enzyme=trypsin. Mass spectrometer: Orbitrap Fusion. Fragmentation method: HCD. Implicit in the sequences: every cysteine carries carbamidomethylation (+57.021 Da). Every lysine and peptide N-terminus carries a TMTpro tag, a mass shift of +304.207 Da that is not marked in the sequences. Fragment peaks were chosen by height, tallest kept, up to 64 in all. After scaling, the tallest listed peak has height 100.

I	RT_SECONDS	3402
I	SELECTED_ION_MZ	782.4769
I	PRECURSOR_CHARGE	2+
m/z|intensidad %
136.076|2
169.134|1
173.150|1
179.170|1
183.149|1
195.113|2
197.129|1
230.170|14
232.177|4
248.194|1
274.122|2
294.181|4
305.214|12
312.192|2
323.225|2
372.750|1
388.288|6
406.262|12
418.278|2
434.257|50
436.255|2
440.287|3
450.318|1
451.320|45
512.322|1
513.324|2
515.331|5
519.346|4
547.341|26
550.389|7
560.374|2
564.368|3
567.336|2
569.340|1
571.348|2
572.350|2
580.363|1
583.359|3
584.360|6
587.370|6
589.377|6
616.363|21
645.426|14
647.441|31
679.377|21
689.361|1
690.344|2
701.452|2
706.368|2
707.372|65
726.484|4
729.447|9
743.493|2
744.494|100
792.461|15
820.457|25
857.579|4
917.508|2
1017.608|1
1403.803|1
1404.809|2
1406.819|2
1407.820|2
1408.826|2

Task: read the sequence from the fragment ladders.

Given a precursor m/z of 782.4769 and a charge of 2+, the neutral mass equals 1562.939 Da.

The y-ion series, read from the C-terminus, with a start of 19.018 (water plus a proton):
y1 451.320: +432.302 = K(+304.21)
y2 550.389: +99.069 = V
y3 647.441: +97.052 = P
y4 744.494: +97.053 = P
y5 857.579: +113.085 = L/I
y6 1017.608: +160.029 = C(+57.02)
The whole peptide (MH+) lies 546.34 above the last y ion, matching a gap consistent with E + L/I, after taking off the terminal +304.21

Reading the b ions from the N-terminus, with a proton (1.007) as the start:
b1 434.257: +433.250 = E with the terminal +304.21
b2 547.341: +113.084 = L/I
b3 707.372: +160.031 = C(+57.02)
b4 820.457: +113.085 = L/I
b5 917.508: +97.051 = P
Whole peptide (MH+, less water) minus the last b ion: 628.43 = residues left unassigned

The matching sequence is ELCLPPVK, which has a calculated mass of 1562.935 Da. Note that the steps do not separate L from I.

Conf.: 0.99
Matched peaks:
mz,ion
451.320,y(1)
550.389,y(2)
647.441,y(3)
744.494,y(4)
372.750,y(4)(2+)
857.579,y(5)
1017.608,y(6)
434.257,b(1)
547.341,b(2)
707.372,b(3)
820.457,b(4)
917.508,b(5)
726.484,y(4)-H2O
689.361,b(3)-H2O
406.262,a(1)
519.346,a(2)
679.377,a(3)
792.461,a(4)
169.134,int. PV-CO
195.113,int. PP
197.129,int. PV
274.122,int. LC
294.181,int. PPV
305.214,cleaved tag